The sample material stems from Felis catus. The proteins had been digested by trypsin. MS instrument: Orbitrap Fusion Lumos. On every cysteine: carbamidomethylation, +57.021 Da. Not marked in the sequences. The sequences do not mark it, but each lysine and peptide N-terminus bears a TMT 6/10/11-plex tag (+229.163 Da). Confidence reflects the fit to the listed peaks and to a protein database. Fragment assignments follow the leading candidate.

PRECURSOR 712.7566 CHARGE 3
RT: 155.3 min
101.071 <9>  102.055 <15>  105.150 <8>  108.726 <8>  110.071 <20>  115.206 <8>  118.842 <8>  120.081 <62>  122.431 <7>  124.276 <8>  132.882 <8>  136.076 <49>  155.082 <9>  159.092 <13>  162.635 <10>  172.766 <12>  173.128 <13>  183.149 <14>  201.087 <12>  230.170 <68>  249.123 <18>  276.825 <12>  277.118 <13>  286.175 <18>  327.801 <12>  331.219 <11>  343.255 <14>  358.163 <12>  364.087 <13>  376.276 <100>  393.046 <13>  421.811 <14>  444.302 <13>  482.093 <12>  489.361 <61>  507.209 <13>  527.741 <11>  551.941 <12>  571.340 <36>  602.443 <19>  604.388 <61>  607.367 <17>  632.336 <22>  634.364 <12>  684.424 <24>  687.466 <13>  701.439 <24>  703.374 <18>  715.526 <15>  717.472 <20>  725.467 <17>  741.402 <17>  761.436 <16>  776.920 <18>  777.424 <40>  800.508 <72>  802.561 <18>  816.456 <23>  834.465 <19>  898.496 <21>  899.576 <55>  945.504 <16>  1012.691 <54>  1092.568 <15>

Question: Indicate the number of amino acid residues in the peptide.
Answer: 15 residues.

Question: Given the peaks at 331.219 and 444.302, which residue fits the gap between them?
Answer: The gap comes to 113.083. The residue that fits is leucine or isoleucine (L/I), residue mass 113.084.

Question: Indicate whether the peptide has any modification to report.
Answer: No, there is none to report.

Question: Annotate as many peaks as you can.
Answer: {"y1": 376.276, "y2": 489.361, "y3": 604.388, "y4": 717.472, "b1": 331.219, "b2": 444.302, "b5": 701.439, "b6": 800.508, "b7": 899.576, "int LED": 358.163, "int DYLD": 507.209, "imm. E": 102.055, "imm. Y": 136.076, "whole tag": 230.170}

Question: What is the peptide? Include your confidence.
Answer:
1. TILSGVVLEDYLDIK (confidence 0.99)

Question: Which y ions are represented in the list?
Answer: y1, y2, y3 and y4.

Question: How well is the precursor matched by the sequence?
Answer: Compared with the calculated m/z (712.7571), the error amounts to -0.7 ppm.

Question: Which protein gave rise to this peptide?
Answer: Chloride channel protein (LOC101084978, A0ABI8ANA9), residues 128 to 142.

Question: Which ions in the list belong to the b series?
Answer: b1, b2, b5, b6 and b7.